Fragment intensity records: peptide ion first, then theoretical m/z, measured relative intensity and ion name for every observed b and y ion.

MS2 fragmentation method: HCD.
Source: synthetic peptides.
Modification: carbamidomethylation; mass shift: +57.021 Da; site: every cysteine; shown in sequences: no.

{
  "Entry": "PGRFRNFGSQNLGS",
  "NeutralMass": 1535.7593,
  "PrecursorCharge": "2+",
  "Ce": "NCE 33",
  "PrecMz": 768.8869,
  "msms": [[106.050, 3, "y1"], [155.081, 4, "b2"], [163.071, 7, "y2"], [276.155, 9, "y3"], [311.183, 30, "b3"], [390.198, 4, "y4"], [438.235, 7, "b7²⁺"], [466.746, 7, "b8²⁺"], [510.262, 37, "b9²⁺"], [518.257, 4, "y5"], [574.291, 24, "b10²⁺"], [605.289, 9, "y6"], [613.799, 10, "y11²⁺"], [631.313, 100, "b11²⁺"], [662.310, 4, "y7"], [687.855, 29, "b12²⁺"], [691.850, 13, "y12²⁺"], [716.366, 61, "b13²⁺"], [720.361, 14, "y13²⁺"], [728.395, 9, "b6"], [1019.517, 4, "b9"], [1079.523, 7, "y10"], [1147.576, 6, "b10"], [1226.591, 21, "y11"], [1261.619, 4, "b11"]]
}

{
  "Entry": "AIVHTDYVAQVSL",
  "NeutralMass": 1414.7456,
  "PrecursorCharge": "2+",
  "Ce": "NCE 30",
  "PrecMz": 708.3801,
  "msms": [[110.071, 5, "H immonium"], [132.102, 14, "y1"], [185.128, 7, "b2"], [219.134, 66, "y2"], [318.202, 11, "y3"], [400.701, 7, "b7²⁺"], [421.256, 10, "b4"], [446.261, 4, "y4"], [450.235, 18, "b8²⁺"], [485.753, 30, "b9²⁺"], [522.303, 9, "b5"], [549.783, 5, "b10²⁺"], [599.317, 5, "b11²⁺"], [637.330, 15, "b6"], [642.833, 5, "b12²⁺"], [800.394, 60, "b7"], [899.462, 100, "b8"], [970.499, 63, "b9"], [1098.558, 84, "b10"], [1197.626, 16, "b11"]]
}

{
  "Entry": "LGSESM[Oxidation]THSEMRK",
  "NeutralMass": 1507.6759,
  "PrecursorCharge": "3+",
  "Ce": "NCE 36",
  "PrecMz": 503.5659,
  "msms": [[147.113, 3, "y1"], [171.113, 54, "b2"], [258.145, 7, "b3"], [303.214, 10, "y2"], [394.198, 25, "y6²⁺"], [434.254, 48, "y3"], [444.721, 15, "y7²⁺"], [518.239, 12, "y8²⁺"], [561.755, 67, "y9²⁺"], [563.297, 25, "y4"], [626.276, 18, "y10²⁺"], [650.329, 100, "y5"], [669.792, 28, "y11²⁺"], [698.303, 72, "y12²⁺"], [787.388, 72, "y6"], [888.436, 58, "y7"], [1035.471, 6, "y8"], [1122.503, 9, "y9"]]
}

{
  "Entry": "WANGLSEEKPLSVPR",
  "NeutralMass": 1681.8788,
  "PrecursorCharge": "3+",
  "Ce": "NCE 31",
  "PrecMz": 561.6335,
  "msms": [[175.119, 3, "y1"], [258.124, 17, "b2"], [272.172, 15, "y2"], [334.708, 18, "y6²⁺"], [371.240, 6, "y3"], [372.167, 2, "b3"], [398.756, 5, "y7²⁺"], [458.272, 22, "y4"], [463.277, 3, "y8²⁺"], [527.798, 3, "y9²⁺"], [542.272, 1, "b5"], [571.314, 23, "y10²⁺"], [627.856, 7, "y11²⁺"], [656.367, 25, "y12²⁺"], [668.409, 100, "y6"], [713.388, 50, "y13²⁺"], [748.907, 42, "y14²⁺"], [754.891, 1, "b14²⁺"], [758.347, 1, "b7"], [796.504, 11, "y7"], [925.547, 9, "y8"], [1054.589, 5, "y9"], [1141.621, 14, "y10"]]
}

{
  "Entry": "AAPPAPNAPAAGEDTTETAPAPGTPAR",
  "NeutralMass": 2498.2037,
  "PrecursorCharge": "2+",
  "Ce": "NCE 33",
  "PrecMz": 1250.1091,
  "msms": [[240.134, 3, "b3"], [343.209, 4, "y3"], [598.331, 10, "y6"], [690.357, 4, "b8"], [766.421, 11, "y8"], [837.458, 4, "y9"], [905.434, 5, "y19²⁺"], [938.505, 5, "y10"], [940.953, 1, "y20²⁺"], [1046.501, 9, "y22²⁺"], [1067.548, 1, "y11"], [1082.019, 3, "y23²⁺"], [1130.546, 3, "y24²⁺"], [1168.596, 1, "y12"], [1179.072, 100, "y25²⁺"], [1269.643, 8, "y13"], [1384.670, 3, "y14"], [1570.734, 5, "y16"], [1641.771, 3, "y17"], [1809.861, 11, "y19"]]
}

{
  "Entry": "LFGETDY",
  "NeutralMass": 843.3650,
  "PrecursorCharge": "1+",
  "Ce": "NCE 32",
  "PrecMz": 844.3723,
  "msms": [[182.081, 44, "y1"], [261.160, 100, "b2"], [297.108, 49, "y2"], [318.181, 80, "b3"], [398.156, 31, "y3"], [447.224, 30, "b4"], [663.298, 12, "b6"]]
}

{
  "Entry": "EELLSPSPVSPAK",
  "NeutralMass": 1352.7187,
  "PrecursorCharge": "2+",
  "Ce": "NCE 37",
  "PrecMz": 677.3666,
  "msms": [[147.113, 8, "y1"], [218.150, 6, "y2"], [259.092, 100, "b2"], [299.682, 3, "y6²⁺"], [315.203, 54, "y3"], [343.198, 1, "y7²⁺"], [372.177, 29, "b3"], [391.724, 4, "y8²⁺"], [402.235, 45, "y4"], [485.261, 2, "b4"], [501.303, 2, "y5"], [598.356, 51, "y6"], [685.388, 13, "y7"], [782.441, 55, "y8"], [869.473, 48, "y9"], [982.557, 12, "y10"], [1095.641, 4, "y11"]]
}

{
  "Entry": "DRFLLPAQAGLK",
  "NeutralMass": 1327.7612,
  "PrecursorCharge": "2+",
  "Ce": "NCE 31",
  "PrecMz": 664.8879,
  "msms": [[147.113, 75, "y1"], [260.197, 25, "y2"], [272.135, 17, "b2"], [317.218, 42, "y3"], [371.716, 17, "b6²⁺"], [388.255, 42, "y4"], [407.235, 8, "b7²⁺"], [471.264, 25, "b8²⁺"], [506.782, 25, "b9²⁺"], [532.288, 17, "b4"], [535.293, 25, "b10²⁺"], [607.374, 83, "y11²⁺"], [645.372, 100, "b5"], [684.404, 83, "y7"], [797.488, 17, "y8"], [813.462, 25, "b7"], [941.520, 33, "b8"], [1012.557, 17, "b9"], [1057.641, 8, "y10"], [1069.579, 58, "b10"], [1182.663, 42, "b11"]]
}

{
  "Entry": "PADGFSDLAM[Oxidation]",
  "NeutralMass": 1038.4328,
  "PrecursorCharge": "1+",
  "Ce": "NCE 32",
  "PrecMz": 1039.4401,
  "msms": [[166.053, 13, "y1"], [169.097, 11, "b2"], [237.090, 19, "y2"], [284.124, 53, "b3"], [341.146, 29, "b4"], [350.174, 5, "y3"], [465.201, 3, "y4"], [488.214, 31, "b5"], [552.233, 5, "y5"], [575.246, 23, "b6"], [690.273, 100, "b7"], [803.357, 22, "b8"], [874.394, 17, "b9"]]
}

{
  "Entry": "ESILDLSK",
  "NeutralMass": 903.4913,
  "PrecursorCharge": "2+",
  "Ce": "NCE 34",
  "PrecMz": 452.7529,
  "msms": [[147.113, 25, "y1"], [217.082, 11, "b2"], [234.145, 89, "y2"], [347.229, 55, "y3"], [462.256, 87, "y4"], [575.340, 100, "y5"], [688.424, 20, "y6"], [775.456, 8, "y7"]]
}